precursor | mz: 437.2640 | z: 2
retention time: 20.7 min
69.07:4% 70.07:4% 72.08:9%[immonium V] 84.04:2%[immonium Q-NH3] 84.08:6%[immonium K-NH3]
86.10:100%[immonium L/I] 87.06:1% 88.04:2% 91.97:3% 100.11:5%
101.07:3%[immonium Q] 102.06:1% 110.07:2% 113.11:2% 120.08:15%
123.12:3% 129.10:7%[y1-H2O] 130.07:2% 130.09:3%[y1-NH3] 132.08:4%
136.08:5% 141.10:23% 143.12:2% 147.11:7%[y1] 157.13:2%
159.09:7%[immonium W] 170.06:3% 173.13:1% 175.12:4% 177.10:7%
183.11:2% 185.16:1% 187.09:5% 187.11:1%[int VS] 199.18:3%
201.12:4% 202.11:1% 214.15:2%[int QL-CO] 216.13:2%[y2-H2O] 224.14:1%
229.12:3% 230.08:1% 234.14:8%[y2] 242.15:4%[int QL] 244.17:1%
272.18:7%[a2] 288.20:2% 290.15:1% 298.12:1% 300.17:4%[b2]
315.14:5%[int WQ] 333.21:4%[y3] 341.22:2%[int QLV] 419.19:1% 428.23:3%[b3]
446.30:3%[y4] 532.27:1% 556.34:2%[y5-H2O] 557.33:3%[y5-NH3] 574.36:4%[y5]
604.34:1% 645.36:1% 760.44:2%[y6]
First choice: IWQLVSK [secure]
Molecular formula: C42H68N10O10 | Calculated monoisotopic mass: 872.5120 Da | Bond coverage: 6 of 6 | Order not shown by the fragments: none

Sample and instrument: The proteins underwent trypsin digestion. Instrument: Q Exactive; fragmentation: HCD.